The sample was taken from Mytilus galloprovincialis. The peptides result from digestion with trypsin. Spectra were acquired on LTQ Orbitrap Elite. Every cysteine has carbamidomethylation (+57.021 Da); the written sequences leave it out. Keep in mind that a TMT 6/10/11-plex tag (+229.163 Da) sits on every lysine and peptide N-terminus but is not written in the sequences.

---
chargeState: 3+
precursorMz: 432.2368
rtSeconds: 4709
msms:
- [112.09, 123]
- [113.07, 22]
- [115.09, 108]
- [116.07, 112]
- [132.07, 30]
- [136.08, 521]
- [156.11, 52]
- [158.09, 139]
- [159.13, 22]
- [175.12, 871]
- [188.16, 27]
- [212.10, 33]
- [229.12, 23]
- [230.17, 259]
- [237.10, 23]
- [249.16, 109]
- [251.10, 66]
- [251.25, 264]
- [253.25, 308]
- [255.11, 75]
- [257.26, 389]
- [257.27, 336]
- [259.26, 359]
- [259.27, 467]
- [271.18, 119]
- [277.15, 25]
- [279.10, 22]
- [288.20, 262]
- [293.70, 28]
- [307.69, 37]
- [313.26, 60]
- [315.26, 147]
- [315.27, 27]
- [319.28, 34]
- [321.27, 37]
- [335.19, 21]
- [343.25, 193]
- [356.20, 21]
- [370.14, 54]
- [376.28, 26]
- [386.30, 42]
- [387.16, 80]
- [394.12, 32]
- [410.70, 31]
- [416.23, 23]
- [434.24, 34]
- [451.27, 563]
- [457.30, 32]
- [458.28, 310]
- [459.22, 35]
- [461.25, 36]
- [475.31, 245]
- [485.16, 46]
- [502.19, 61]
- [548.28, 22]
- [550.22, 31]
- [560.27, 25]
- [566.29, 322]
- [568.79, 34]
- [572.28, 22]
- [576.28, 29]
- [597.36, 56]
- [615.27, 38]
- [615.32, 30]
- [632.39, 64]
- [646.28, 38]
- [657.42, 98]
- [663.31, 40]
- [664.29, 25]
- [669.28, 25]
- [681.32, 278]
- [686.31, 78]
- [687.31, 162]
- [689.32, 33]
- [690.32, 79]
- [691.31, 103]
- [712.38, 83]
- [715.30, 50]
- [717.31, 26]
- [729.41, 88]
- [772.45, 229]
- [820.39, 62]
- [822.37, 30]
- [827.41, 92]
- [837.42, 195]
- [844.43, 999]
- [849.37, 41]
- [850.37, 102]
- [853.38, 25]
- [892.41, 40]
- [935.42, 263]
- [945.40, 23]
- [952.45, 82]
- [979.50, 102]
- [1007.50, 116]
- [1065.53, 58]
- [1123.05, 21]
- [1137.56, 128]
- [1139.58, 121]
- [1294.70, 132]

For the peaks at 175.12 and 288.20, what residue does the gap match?
Spacing 113.08 -> leucine or isoleucine (L/I), residue mass 113.08.

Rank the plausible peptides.
LDRDN[Deamidated]YIR
How sure: confident

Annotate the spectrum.
175.12 y1, 288.20 y2, 451.27 y3, 566.29 y4, 681.32 y5, 837.42 y6, 952.45 y7, 343.25 b1, 458.28 b2, 307.69 b3^2+, 729.41 b4, 844.43 b5, 1007.50 b6, 158.09 y1-NH3, 271.18 y2-NH3, 434.24 y3-NH3, 548.28 y4-H2O, 663.31 y5-H2O, 664.29 y5-NH3, 820.39 y6-NH3, 410.70 y6-NH3^2+, 935.42 y7-NH3, 597.36 b3-NH3, 712.38 b4-NH3, 356.20 b4-H2O^2+, 827.41 b5-NH3, 315.26 a1, 979.50 a6, 1294.70 precursor, 249.16 internal YI-CO, 251.10 internal N[Deamidated]Y-CO, 277.15 internal YI, 279.10 internal N[Deamidated]Y, 387.16 internal DRD, 394.12 internal DN[Deamidated]Y, 502.19 internal DRDN[Deamidated], 550.22 internal RDN[Deamidated]Y, 112.09 R-NH3 immonium, 136.08 Y immonium, 230.17 tag ion

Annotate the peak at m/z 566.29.
That peak, m/z 566.29, is y4: the last 4 residues (NYIR), charge 1+.

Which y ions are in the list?
y1, y2, y3, y4, y5, y6 and y7.

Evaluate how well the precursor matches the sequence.
From the calculated m/z, 432.2366, an error of +0.4 ppm follows.

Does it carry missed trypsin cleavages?
Uncut after R3; total 1.